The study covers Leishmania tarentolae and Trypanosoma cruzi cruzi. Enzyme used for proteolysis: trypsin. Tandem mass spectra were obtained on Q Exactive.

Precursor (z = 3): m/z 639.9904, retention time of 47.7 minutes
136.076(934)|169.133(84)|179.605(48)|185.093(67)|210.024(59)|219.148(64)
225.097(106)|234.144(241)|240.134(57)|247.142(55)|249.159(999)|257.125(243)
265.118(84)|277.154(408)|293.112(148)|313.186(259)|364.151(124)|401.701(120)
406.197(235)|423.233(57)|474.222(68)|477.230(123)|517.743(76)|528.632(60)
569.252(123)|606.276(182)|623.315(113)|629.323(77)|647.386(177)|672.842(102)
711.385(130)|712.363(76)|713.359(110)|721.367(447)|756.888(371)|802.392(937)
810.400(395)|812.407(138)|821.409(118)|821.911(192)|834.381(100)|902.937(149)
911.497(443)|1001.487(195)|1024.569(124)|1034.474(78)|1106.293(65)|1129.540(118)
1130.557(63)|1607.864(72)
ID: IYEAPSKQAQPVENESK, probability 99%
Modified residues: none
Theoretical neutral mass: 1916.9480 Da
Error: +0.7 ppm
Residues the ladder does not order: A9-Q10, P11-V12, N14-E15, S16-K17
Labelled peaks:
136.076(934) imm Y|169.133(84) n/a|179.605(48) n/a|185.093(67) int. PS|210.024(59) n/a|219.148(64) n/a
225.097(106) n/a|234.144(241) y2|240.134(57) n/a|247.142(55) n/a|249.159(999) a2|257.125(243) n/a
265.118(84) int. YE-CO|277.154(408) b2|293.112(148) int. YE|313.186(259) int. PSK|364.151(124) int. YEA|401.701(120) y7(2+)
406.197(235) b3|423.233(57) n/a|474.222(68) n/a|477.230(123) b4|517.743(76) n/a|528.632(60) n/a
569.252(123) int. PVENE|606.276(182) y5|623.315(113) n/a|629.323(77) y11(2+)|647.386(177) n/a|672.842(102) y12(2+)
711.385(130) n/a|712.363(76) b13-H2O(2+)|713.359(110) n/a|721.367(447) b13(2+)|756.888(371) y14(2+)|802.392(937) y7
810.400(395) n/a|812.407(138) y15-H2O(2+)|821.409(118) y15(2+)|821.911(192) y15(2+) isotope|834.381(100) n/a|902.937(149) y16(2+)
911.497(443) n/a|1001.487(195) y9|1024.569(124) n/a|1034.474(78) n/a|1106.293(65) n/a|1129.540(118) y10
1130.557(63) n/a|1607.864(72) n/a